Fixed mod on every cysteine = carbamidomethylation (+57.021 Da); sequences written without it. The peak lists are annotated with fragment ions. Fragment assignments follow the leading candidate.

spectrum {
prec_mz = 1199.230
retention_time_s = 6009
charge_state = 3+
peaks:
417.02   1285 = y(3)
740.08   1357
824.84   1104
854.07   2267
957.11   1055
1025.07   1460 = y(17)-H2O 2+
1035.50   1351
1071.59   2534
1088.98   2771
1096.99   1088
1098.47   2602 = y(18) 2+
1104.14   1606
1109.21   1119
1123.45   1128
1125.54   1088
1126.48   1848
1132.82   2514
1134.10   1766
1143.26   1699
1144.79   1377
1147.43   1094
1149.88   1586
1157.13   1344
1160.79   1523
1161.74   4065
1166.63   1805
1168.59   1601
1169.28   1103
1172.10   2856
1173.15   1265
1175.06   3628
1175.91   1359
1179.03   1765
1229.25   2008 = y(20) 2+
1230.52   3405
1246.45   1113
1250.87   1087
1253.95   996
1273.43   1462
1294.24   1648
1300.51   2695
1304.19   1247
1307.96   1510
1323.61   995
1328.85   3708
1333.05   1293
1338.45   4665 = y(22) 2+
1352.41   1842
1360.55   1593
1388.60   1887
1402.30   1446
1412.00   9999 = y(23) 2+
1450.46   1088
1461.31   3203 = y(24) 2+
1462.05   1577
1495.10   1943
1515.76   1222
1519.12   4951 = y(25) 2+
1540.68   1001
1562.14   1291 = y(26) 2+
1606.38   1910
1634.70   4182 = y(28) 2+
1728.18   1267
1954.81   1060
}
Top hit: AGAEGSSN(deam)VFSMFDQTQIQEFKEAFTVIDQNR, 20%; AGAEGSSNVFSMFDQTQIQEFKEAFTVIDQNR with an M+1 precursor, 10%; AGAEGSSNVFSMFDQTQ(deam)IQEFKEAFTVIDQNR, 10%; AGAEGSSNVFSMFDQTQIQ(deam)EFKEAFTVIDQNR, 10%
Observed mass: 3594.668 Da

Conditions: Enzyme used for proteolysis: trypsin. Fragmentation: CID. Expect fragment mass errors of up to 0.5 m/z.